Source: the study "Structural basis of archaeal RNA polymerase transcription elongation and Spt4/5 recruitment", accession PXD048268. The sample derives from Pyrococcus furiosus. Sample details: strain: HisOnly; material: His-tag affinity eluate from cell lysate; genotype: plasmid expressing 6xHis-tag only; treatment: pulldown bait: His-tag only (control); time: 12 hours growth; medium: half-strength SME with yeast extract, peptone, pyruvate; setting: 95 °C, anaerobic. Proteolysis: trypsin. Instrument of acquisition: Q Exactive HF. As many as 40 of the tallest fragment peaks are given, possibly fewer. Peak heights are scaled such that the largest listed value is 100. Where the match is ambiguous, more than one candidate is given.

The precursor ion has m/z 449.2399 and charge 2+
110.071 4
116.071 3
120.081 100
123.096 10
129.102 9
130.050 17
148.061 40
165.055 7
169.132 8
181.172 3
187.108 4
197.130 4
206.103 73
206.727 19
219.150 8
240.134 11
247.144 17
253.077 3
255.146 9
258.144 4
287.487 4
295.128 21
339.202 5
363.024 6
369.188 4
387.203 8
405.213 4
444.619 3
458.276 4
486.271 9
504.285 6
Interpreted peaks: 120.081: imm. F, 148.061: y1, 295.128: y2, 247.144: internal-FV, 130.050: y1-H2O, 240.134: b2-H2O, 486.271: b4-H2O, 387.203: b3-H2O, 219.150: internal-FV-CO, 504.285: b4, 258.144: b2, 405.213: b3
Likeliest peptide: EKFVVFE, 0.99
PTMs: none | Formula: C44H64N8O12 | Mass error: +1.0 ppm | Share of listed intensity explained: 57% | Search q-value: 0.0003 | Protein match: Rubrerythrin (PF1283, E7FHI1) | Precursor neutral mass: 896.465 Da | Order not shown by the fragments: E1-K2